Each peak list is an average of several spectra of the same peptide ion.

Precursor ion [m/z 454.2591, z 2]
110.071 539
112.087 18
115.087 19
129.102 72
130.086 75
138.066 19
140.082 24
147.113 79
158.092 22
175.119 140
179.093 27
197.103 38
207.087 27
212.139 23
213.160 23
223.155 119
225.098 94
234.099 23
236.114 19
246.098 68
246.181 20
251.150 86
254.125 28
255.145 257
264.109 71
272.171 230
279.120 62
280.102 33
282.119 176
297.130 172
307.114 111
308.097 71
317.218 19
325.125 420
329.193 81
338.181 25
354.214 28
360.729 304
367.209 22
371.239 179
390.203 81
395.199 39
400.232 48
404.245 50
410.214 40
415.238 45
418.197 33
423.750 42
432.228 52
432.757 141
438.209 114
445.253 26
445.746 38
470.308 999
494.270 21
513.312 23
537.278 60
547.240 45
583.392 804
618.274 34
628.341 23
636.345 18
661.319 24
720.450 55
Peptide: [Carbamyl]-GSHIVVPR
Confidence: 0.99
Mods: carbamylation on the N-terminus | Elemental formula: C39H66N14O11 | Matched intensity: 75% | Protein match: Aerobic glycerol-3-phosphate dehydrogenase (glpD, P13035) | Protein positions: 231-238
Ions assigned: 470.308: y(4), 583.392: y(5), 110.071: H immonium, 325.125: b(3), 360.729: y(6)(2+), 255.145: y(2)-17, 272.171: y(2), 371.239: y(3), 297.130: a(3), 175.119: y(1), 223.155: internal-HI-28, 438.209: b(4), 307.114: b(3)-18, 225.098: internal-SH, 251.150: internal-HI, 537.278: b(5), 720.450: y(6), 404.245: y(7)(2+), 410.214: a(4), 197.103: internal-SH-28, 445.746: prec-17(2+), 354.214: y(3)-17, 207.087: internal-SH-18, 445.253: prec-18(2+), 338.181: internal-SHI, 213.160: internal-IV, 158.092: y(1)-17, 112.087: R-17 immonium, 636.345: b(6)

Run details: The sample comes from Escherichia coli. Fragmentation was carried out by HCD.